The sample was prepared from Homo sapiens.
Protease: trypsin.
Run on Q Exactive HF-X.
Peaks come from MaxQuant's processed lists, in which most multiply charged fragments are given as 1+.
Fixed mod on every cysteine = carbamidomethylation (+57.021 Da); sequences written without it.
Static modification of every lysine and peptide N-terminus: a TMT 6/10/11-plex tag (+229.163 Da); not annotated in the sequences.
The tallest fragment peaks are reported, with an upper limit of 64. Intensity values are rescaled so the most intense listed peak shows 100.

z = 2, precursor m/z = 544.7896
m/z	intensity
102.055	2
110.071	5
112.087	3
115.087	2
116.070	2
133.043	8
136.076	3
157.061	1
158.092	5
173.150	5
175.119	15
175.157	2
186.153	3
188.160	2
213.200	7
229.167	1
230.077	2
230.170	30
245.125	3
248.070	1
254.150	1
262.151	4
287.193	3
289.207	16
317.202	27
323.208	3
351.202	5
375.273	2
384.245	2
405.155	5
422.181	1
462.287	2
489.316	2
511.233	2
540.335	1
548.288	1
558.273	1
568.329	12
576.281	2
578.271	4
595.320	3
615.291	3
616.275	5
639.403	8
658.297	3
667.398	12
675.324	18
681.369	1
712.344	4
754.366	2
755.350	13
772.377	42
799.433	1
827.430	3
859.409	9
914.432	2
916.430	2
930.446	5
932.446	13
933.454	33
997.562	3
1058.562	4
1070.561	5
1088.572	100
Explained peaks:
112.087 → immonium R-NH3
133.043 → immonium C(cam)
158.092 → y1-NH3
175.119 → y1
230.170 → cleaved tag
245.125 → y2-NH3
254.150 → int PGV
262.151 → y2
289.207 → a1
317.202 → b1
351.202 → int PPGV
405.155 → y3-NH3
422.181 → y3
511.233 → int PPGVC
540.335 → a4
568.329 → b4
578.271 → y5
639.403 → a5
658.297 → y6-NH3
667.398 → b5
675.324 → y6
754.366 → y7-H2O
755.350 → y7-NH3
772.377 → y7
799.433 → a6
827.430 → b6
1088.572 → precursor
Peptide candidates:
1. SPPGVCSR, probability 0.99
Formula: C42[13C]4H78N13[15N]O14S
Precursor error: -0.1 ppm
Bond coverage: 7 of 7
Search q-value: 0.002
Source protein: Alpha-2-antiplasmin (SERPINF2, P08697)
Order taken from the database: none